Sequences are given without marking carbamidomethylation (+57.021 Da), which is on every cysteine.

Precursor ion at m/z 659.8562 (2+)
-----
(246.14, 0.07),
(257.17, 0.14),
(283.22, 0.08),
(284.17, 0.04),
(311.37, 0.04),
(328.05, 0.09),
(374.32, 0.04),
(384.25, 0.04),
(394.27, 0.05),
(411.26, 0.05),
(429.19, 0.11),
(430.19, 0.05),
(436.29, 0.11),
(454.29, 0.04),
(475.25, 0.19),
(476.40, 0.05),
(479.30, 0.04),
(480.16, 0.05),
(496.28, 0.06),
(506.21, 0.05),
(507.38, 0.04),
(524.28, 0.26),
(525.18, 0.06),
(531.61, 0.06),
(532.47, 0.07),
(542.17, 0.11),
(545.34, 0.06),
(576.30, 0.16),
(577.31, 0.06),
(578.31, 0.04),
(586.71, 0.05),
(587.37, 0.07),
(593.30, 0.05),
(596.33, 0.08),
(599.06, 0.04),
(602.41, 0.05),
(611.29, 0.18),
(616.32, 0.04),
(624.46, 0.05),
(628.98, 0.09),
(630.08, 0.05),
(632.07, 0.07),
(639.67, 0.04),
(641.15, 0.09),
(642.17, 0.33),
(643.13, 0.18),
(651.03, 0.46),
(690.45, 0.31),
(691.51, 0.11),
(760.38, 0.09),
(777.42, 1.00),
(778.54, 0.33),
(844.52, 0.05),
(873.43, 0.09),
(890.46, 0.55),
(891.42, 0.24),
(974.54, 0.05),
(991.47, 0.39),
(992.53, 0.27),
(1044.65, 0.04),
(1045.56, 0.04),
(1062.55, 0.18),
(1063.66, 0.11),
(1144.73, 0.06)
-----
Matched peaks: 246.14: y2, 257.17: b3, 328.05: b4, 374.32: y3, 411.26: b5-H2O, 429.19: b5, 475.25: y4, 476.40: y4 iso1, 496.28: y9^2, 524.28: b6-H2O, 542.17: b6, 576.30: y5, 577.31: y5 iso1, 611.29: b7-H2O, 651.03: precursor-H2O^2, 690.45: y6, 691.51: y6 iso1, 760.38: y7-NH3, 777.42: y7, 778.54: y7 iso1, 873.43: y8-NH3, 890.46: y8, 891.42: y8 iso1, 974.54: y9-NH3, 991.47: y9, 992.53: y9 iso1, 1062.55: y10, 1063.66: y10 iso1
Shortlist:
1) GAQATLSNTTKAR, confident
PTMs: none; Chemical formula: C53H95N19O20; Monoisotopic mass: 1317.7001 Da; Error: -1.7 ppm; Explained intensity: 71%; Source protein: Protein flightless-1 homolog (Flii, Q9JJ28); Observed mass: 1317.698 Da; Order not fixed by the main ion series: G1-Q3, A12-R13

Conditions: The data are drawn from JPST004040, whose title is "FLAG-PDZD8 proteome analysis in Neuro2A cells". Sample source (organism): Mus musculus. The sample: strain: Neuro2A; material: cells; extract: anti-FLAG immunoprecipitate, SDS-PAGE gel. Protease: trypsin. Instrument used: LTQ Orbitrap. Expect fragment mass errors of up to 0.5 m/z.